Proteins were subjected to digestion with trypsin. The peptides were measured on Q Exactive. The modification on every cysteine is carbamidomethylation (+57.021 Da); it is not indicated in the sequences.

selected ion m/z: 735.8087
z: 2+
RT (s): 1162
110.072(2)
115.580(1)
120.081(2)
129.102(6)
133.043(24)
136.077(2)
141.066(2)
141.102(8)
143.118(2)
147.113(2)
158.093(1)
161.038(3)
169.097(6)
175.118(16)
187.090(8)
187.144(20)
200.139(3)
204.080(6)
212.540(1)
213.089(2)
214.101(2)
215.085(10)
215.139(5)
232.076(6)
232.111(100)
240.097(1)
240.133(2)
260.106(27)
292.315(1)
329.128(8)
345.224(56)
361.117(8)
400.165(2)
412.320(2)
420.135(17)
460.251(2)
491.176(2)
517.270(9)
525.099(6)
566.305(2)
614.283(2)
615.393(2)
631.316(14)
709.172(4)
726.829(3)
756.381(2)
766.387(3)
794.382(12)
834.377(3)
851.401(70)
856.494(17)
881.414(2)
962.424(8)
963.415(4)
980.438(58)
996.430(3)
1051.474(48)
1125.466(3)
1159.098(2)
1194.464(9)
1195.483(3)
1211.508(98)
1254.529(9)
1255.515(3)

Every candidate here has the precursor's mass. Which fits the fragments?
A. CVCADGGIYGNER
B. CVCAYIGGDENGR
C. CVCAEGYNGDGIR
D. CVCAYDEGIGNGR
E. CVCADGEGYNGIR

Choose C, CVCAEGYNGDGIR. The number of matched b and y ions is 7 for A, 7 for B, 13 for C, 7 for D and 8 for E.

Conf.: 0.99
Marked peaks:
* 175.12 = y1
* 345.22 = y3
* 460.25 = y4
* 517.27 = y5
* 631.32 = y6
* 794.38 = y7
* 851.40 = y8
* 980.44 = y9
* 1051.47 = y10
* 1211.51 = y11
* 260.11 = b2
* 420.14 = b3
* 491.18 = b4
* 158.09 = y1-NH3
* 614.28 = y6-NH3
* 834.38 = y8-NH3
* 962.42 = y9-H2O
* 963.42 = y9-NH3
* 133.04 = a1
* 232.11 = a2
* 204.08 = internal CA-CO
* 232.08 = internal CA
* 361.12 = internal CAE
* 136.08 = immonium Y